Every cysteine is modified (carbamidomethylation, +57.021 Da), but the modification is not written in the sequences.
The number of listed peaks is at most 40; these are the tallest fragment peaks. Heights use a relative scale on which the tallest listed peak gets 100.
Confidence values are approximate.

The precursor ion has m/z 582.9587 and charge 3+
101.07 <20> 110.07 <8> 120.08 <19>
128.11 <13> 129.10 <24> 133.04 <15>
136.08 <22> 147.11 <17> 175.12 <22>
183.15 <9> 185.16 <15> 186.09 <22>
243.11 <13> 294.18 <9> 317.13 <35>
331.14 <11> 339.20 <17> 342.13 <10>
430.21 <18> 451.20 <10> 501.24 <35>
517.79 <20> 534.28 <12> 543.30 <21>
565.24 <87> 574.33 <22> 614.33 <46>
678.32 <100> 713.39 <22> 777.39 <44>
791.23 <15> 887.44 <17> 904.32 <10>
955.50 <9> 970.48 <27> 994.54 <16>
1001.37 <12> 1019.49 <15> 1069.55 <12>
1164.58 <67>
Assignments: 175.12 [y1 +R], 451.20 [y3 +EM[+15.9949]], 565.24 [y4 +N], 678.32 [y5 +I], 777.39 [y6 +V], 1019.49 [y9 +GGQ], 317.13 [b3 +VGC], 430.21 [b4 +I], 543.30 [b5 +L], 970.48 [b10], 1069.55 [b11 +V], 614.33 [y5-CH4SO], 713.39 [y6-CH4SO], 887.44 [y7-H2O], 955.50 [y9-CH4SO], 501.24 [y9-H2O^2+], 129.10 [a2], 186.09 [int. GQ], 243.11 [int. GQG], 331.14 [int. GCI], 101.07 [immonium Q], 133.04 [immonium C(cam)]
Leading candidate: VGCILGQGGQVINEM[+15.9949]R - secure
Mods: oxidation on M15
Calculated mass: 1745.8553 Da
Mass error: -0.6 ppm
Measured neutral mass: 1745.854 Da

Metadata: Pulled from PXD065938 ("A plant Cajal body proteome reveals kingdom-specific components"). The sample comes from Nicotiana benthamiana. The sample: material: leaf nuclear fractions and isolated Cajal bodies; extract: fluorescence-activated sorted nuclei and particles, crosslink reversed; method: label-free, Orbitrap Exploris 480, top20 HCD; pooled peak list. The proteins were cleaved with trypsin. Peaks come from MaxQuant's processed lists, in which most multiply charged fragments are given as 1+.